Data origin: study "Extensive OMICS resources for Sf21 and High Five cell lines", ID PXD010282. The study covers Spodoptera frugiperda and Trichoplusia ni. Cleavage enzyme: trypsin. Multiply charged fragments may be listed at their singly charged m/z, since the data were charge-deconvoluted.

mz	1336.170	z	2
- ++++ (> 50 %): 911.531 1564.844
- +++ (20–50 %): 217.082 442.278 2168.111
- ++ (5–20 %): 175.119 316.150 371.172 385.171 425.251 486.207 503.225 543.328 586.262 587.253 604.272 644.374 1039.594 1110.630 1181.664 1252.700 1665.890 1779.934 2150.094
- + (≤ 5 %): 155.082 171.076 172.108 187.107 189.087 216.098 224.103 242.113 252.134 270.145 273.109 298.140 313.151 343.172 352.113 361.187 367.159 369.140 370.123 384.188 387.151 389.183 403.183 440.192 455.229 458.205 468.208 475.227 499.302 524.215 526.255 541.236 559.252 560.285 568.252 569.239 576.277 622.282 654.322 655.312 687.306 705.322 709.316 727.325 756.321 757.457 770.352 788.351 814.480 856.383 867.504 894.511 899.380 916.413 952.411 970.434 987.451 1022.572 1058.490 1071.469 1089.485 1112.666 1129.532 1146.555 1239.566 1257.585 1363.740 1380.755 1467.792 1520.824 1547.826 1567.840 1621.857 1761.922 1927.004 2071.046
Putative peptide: SEVSTPGSFNTPSQAAAQPGLTTPGLR
Estimated confidence: almost certain
Modifications: none | Chemical formula: C114H183N33O41 | Explained intensity: 76% | Backbone bonds with an ion: 22 of 26 | Measured neutral mass: 2670.325 Da | Stretches of unproven order: S1-E2, G7-S8, P24-L26
Peaks accounted for: {"175.119": "y1", "442.278": "y4", "543.328": "y5", "644.374": "y6", "757.457": "y7", "814.480": "y8", "911.531": "y9", "1039.594": "y10", "1110.630": "y11", "1181.664": "y12", "1252.700": "y13", "1380.755": "y14", "1467.792": "y15", "1564.844": "y16", "1665.890": "y17", "1779.934": "y18", "1927.004": "y19", "2071.046": "y21", "2168.111": "y22", "217.082": "b2", "316.150": "b3", "403.183": "b4", "425.251": "y4-NH3", "894.511": "y9-NH3", "1022.572": "y10-NH3", "1363.740": "y14-NH3", "1547.826": "y16-NH3", "1761.922": "y18-H2O", "2150.094": "y22-H2O", "298.140": "b3-H2O", "385.171": "b4-H2O", "727.325": "b8-H2O", "1089.485": "b11-H2O", "189.087": "a2", "155.082": "int(PG)", "187.107": "int(VS)", "216.098": "int(NT)", "224.103": "int(PGS-H2O)", "242.113": "int(PGS)", "313.151": "int(NTP)", "384.188": "int(PSQA)", "389.183": "int(PGSF)", "503.225": "int(PGSFN)", "604.272": "int(PGSFNT)"}